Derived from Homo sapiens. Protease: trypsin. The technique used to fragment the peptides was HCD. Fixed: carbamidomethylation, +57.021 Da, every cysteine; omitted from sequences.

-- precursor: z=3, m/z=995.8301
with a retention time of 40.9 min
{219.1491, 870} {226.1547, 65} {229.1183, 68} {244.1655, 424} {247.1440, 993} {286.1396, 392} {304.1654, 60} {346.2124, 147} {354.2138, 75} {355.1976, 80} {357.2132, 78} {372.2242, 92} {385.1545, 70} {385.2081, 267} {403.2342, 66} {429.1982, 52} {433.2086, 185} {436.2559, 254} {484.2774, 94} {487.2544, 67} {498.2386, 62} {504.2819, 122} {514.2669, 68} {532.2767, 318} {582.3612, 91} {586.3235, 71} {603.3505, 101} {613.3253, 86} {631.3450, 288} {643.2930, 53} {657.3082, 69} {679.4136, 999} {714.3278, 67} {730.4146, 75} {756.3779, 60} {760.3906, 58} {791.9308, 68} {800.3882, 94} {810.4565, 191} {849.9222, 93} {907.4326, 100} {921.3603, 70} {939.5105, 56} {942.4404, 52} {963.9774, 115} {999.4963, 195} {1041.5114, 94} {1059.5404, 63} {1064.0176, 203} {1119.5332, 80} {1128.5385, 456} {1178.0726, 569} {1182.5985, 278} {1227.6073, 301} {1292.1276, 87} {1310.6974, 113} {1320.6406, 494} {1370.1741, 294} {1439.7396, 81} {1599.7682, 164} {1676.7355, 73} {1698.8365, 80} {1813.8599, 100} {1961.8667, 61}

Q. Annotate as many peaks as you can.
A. a2 = 219.1491 | y2-H2O = 226.1547 | int(EV) = 229.1183 | y2 = 244.1655 | b2 = 247.1440 | int(VGE) = 286.1396 | int(FVG) = 304.1654 | b3 = 346.2124 | y3-H2O = 354.2138 | y3-NH3 = 355.1976 | y3 = 372.2242 | int(VGEV) = 385.2081 | b4 = 403.2342 | int(VEEA) = 429.1982 | int(FVGE) = 433.2086 | int(PPLQ) = 436.2559 | a5 = 504.2819 | b5-H2O = 514.2669 | b5 = 532.2767 | y5 = 582.3612 | a6 = 603.3505 | b6 = 631.3450 | y6 = 679.4136 | b7 = 730.4146 | y13²⁺ = 800.3882 | y7 = 810.4565 | y14²⁺ = 849.9222 | y15²⁺ = 907.4326 | y16²⁺ = 963.9774 | y17²⁺ = 999.4963 | b10 = 1059.5404 | y18²⁺ = 1064.0176 | y19-H2O²⁺ = 1119.5332 | y19²⁺ = 1128.5385 | y20²⁺ = 1178.0726 | y10 = 1182.5985 | y21²⁺ = 1227.6073 | y22²⁺ = 1292.1276 | y11 = 1310.6974 | y23²⁺ = 1320.6406 | y24²⁺ = 1370.1741 | y12 = 1439.7396 | y13 = 1599.7682 | y14 = 1698.8365 | y15 = 1813.8599

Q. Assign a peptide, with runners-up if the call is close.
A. VFVGEVVEEALDVCEKWGEMPPLQPK
ID confidence: 99%

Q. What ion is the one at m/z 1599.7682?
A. m/z: 1599.7682 | Ion: y13 | Description: the last 13 residues (CEKWGEMPPLQPK), charge 1+

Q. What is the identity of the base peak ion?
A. m/z 679.4136: y6, the last 6 residues (PPLQPK), charge 1+.

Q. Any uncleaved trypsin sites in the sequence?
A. Total missed: 1 (after K16).